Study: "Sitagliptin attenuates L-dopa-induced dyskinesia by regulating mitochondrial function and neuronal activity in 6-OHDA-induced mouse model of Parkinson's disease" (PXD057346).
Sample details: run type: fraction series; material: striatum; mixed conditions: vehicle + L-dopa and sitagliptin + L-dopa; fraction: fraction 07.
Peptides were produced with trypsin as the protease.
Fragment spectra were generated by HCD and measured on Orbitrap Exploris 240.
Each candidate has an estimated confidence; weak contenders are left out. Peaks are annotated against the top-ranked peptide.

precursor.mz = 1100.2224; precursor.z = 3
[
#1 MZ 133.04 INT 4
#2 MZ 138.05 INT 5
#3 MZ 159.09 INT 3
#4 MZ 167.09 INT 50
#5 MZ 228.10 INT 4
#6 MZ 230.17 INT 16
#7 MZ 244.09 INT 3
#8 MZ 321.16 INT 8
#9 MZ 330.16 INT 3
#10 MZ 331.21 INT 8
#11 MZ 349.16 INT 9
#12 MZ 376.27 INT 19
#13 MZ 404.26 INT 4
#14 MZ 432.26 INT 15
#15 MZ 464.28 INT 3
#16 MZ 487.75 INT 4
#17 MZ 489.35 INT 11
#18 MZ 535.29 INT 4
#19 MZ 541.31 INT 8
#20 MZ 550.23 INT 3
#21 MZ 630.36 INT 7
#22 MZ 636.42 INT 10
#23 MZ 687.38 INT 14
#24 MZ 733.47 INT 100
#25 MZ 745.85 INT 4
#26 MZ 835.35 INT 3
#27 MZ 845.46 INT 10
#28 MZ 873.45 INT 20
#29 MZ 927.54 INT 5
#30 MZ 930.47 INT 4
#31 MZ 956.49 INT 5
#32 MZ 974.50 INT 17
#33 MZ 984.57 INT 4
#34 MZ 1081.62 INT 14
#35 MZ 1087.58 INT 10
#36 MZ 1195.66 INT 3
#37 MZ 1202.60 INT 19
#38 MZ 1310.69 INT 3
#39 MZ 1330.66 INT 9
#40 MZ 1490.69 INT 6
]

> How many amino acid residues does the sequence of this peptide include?
Its length is 25 residues.

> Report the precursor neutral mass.
Evaluating 3 × (m/z − 1.00728) gives 3297.645 Da.

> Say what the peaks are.
376.27: y1
489.35: y2
636.42: y3
733.47: y4
927.54: y5
464.28: y5(2+)
984.57: y6
1081.62: y7
541.31: y7(2+)
1195.66: y8
1310.69: y9
331.21: b1
432.26: b2
630.36: b4
687.38: b5
873.45: b6
974.50: b7
1087.58: b8
1202.60: b9
1330.66: b10
1490.69: b11
956.49: b7-18
404.26: a2
845.46: a6
244.09: internal-DQ
330.16: internal-TLD
349.16: internal-PGH(+57.02)
133.04: immonium C(cam)
159.09: immonium W
230.17: tag ion

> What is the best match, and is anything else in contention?
* (+229.16)-TTPTGWTLDQC(+57.02)IQTGVDNPGH(+57.02)PFIK(+229.16)	very likely

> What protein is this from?
Creatine kinase U-type, mitochondrial (Ckmt1, P30275), residues 80 to 104.

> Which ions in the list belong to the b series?
b1, b2, b4, b5, b6, b7, b8, b9, b10 and b11.

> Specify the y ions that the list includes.
y1, y2, y3, y4, y5, y6, y7, y8 and y9.

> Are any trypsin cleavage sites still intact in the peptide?
No site was missed.